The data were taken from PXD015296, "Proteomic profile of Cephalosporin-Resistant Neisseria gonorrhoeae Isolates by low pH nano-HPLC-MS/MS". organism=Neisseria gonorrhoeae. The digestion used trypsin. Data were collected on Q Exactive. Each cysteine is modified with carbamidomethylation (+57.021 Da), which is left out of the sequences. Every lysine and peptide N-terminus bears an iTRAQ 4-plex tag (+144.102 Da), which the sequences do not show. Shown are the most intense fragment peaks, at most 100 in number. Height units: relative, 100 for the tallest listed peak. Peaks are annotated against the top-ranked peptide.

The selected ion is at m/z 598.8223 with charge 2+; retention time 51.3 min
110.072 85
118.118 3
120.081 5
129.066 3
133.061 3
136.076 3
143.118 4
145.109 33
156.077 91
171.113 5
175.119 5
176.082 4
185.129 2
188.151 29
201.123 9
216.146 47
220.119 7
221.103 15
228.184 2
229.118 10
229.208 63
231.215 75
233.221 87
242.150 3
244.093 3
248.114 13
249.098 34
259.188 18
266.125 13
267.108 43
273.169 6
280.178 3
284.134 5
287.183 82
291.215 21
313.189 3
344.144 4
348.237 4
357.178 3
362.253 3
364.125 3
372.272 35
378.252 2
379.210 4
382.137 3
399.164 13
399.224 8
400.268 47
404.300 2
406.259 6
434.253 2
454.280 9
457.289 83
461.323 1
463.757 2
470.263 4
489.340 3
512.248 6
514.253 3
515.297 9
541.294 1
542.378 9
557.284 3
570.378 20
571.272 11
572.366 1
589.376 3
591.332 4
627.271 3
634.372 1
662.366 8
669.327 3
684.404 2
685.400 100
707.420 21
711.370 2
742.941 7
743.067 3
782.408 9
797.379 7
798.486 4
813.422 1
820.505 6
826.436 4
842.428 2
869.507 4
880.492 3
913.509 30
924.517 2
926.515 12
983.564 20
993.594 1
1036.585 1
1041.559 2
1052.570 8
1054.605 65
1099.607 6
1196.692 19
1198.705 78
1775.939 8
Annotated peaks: y1+ +H = 156.077; y2+ +Q = 284.134; y3+ +D = 399.164; y4+ +I = 512.248; y5+ +D = 627.271; y7+ +GI = 797.379; b1+ +A = 216.146; b2+ +A = 287.183; b3+ +I = 400.268; b4+ +G = 457.289; b5+ +I = 570.378; b6+ +D = 685.400; b7+ +I = 798.486; b8+ +D = 913.509; b9+ +Q = 1041.559; y2-H2O+ = 266.125; y2-NH3+ = 267.108; y3-NH3+ = 382.137; a1+ = 188.151; a2+ = 259.188; a3+ = 372.272; a5+ = 542.378; int IG-CO = 143.118; int IG = 171.113; int AI = 185.129; int ID-CO = 201.123; int ID = 229.118; int AIG = 242.150; int DQ = 244.093; int DID = 344.144; int IDQ = 357.178; int IGID = 399.224; imm. H = 110.072; tag ion = 145.109
Sequences that fit:
1) AAIGIDIDQH: 99%
PTMs: only the fixed ones
Elemental formula: C49[13C]3H85N14[15N]O17
Monoisotopic mass: 1195.6319 Da
Bond coverage: 9 of 9
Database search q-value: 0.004
Precursor neutral mass: 1195.630 Da